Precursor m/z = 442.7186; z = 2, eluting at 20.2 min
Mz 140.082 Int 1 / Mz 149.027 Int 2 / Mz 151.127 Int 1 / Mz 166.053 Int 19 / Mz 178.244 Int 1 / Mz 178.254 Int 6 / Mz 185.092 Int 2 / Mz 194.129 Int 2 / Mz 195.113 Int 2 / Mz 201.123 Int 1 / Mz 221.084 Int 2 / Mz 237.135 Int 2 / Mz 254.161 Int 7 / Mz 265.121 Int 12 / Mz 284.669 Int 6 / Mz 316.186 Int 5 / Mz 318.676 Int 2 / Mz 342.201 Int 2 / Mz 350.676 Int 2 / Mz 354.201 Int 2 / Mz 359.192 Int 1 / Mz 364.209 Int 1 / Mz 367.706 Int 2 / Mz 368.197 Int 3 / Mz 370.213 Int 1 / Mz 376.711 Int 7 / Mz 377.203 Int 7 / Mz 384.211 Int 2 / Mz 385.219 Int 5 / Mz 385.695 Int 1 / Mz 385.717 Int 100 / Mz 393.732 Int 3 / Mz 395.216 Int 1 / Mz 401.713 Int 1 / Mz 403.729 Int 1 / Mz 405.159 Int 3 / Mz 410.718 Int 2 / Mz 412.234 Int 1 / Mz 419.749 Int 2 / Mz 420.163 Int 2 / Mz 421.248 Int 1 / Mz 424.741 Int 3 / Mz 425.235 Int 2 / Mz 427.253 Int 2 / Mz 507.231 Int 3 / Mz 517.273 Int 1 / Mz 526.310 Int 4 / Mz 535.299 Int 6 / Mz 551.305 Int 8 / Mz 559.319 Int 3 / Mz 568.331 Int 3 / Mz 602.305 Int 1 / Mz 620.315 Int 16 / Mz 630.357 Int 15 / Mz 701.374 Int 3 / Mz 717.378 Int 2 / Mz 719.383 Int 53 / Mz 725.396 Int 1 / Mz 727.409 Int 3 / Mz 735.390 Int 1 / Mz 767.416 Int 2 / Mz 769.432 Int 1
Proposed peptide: SPHGGALVM(ox)
Chance of being right: 0.99
Runners-up: -
Mods: oxidation on M9; Calculated monoisotopic mass: 883.4222 Da; Explained intensity: 32%; Bonds covered: 4 of 8; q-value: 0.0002; Source protein: Integrator complex subunit 1 (INTS1, Q8N201); Location: 1415-1423; Species: Homo sapiens; Observed mass: 883.423 Da
Peaks accounted for: y1 at 166.053, y2 at 265.121, y7(2+) at 350.676, b2 at 185.092, b6 at 507.231, b7 at 620.315, b8 at 719.383, y2-64 at 201.123, y7-64(2+) at 318.676, b7-18 at 602.305, b8-18 at 701.374, prec-64(2+) at 410.718

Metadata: This sample is of Homo sapiens origin. The sample: strain: JY cell line. Was there a digestion step? No, the peptides were measured without protease treatment. Fragmentation: CID.